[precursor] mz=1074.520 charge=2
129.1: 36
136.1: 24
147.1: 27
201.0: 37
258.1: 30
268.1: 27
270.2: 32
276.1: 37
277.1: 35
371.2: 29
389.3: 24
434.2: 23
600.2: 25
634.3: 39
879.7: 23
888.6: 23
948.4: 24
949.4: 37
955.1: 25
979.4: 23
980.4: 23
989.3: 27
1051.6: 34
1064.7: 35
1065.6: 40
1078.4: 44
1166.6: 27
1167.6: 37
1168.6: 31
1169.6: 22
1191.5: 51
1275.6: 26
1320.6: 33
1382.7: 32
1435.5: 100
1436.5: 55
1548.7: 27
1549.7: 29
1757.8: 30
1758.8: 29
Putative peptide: AELGTQLN[Deamidated]ELESLDSLGSDR
Certainty: 98%
Modifications: deamidation on N8; Share of listed intensity explained: 43%; Bond coverage: 10 of 19; Neutral mass: 2147.025 Da; Order not shown by the fragments: A1-E2, L3-G4, T5-Q6, S12-D14, S15-L16, G17-R20
Annotated peaks:
129.1: 36 = ?
136.1: 24 = ?
147.1: 27 = ?
201.0: 37 = b2
258.1: 30 = ?
268.1: 27 = ?
270.2: 32 = ?
276.1: 37 = ?
277.1: 35 = ?
371.2: 29 = b4
389.3: 24 = ?
434.2: 23 = y4
600.2: 25 = b6
634.3: 39 = y6
879.7: 23 = ?
888.6: 23 = ?
948.4: 24 = ?
949.4: 37 = y9
955.1: 25 = ?
979.4: 23 = ?
980.4: 23 = ?
989.3: 27 = ?
1051.6: 34 = ?
1064.7: 35 = ?
1065.6: 40 = parent-18(2+)
1078.4: 44 = y10
1166.6: 27 = ?
1167.6: 37 = ?
1168.6: 31 = ?
1169.6: 22 = ?
1191.5: 51 = y11
1275.6: 26 = ?
1320.6: 33 = y12
1382.7: 32 = ?
1435.5: 100 = y13
1436.5: 55 = y13 13C
1548.7: 27 = y14
1549.7: 29 = y14 13C
1757.8: 30 = ?
1758.8: 29 = ?

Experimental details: The proteins had been digested by trypsin. Instrument: Orbitrap Fusion; fragmentation: HCD. Expect fragment mass errors of up to 0.5 m/z.